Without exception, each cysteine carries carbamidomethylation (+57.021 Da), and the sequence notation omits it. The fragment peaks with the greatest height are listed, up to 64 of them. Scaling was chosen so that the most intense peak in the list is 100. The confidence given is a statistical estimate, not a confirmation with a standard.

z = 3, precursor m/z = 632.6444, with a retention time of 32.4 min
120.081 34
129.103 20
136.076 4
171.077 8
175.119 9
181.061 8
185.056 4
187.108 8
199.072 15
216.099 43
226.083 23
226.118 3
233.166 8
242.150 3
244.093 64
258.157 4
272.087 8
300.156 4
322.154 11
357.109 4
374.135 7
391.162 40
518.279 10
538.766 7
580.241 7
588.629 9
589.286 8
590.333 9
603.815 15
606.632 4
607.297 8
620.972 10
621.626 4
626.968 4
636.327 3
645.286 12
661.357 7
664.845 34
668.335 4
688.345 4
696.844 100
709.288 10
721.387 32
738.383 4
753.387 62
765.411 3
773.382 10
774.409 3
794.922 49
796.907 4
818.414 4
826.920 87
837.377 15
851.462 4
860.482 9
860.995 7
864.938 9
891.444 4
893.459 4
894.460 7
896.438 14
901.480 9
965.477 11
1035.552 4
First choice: NEFLGELQKKEEEM(+15.99)R (very high, 99%)
Modifications: oxidation on M14
Elemental formula: C80H130N22O29S
Mass error: +1.0 ppm
Share of listed intensity explained: 74%
Measured neutral mass: 1894.911 Da
Explained peaks:
696.844  y11++
826.920  y13++
244.093  b2+
753.387  y12++
794.922  y13-CH4SO++
216.099  a2+
391.162  b3+
664.845  y11-CH4SO++
120.081  F immonium
721.387  y12-CH4SO++
226.083  b2-H2O+
603.815  y9++
837.377  y6+
645.286  y5-CH4SO+
322.154  y2+
965.477  y7+
709.288  y5+
773.382  y6-CH4SO+
175.119  y1+
901.480  y7-CH4SO+
374.135  b3-NH3+
580.241  y4+
626.968  parent-NH3+++
818.414  y13-NH3++
300.156  LGE internal
668.335  y10++
258.157  y2-CH4SO+
891.444  y14++
242.150  LQ internal

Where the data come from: The biological source of the sample is Homo sapiens. Enzyme used for proteolysis: trypsin. MS2 fragmentation method: HCD.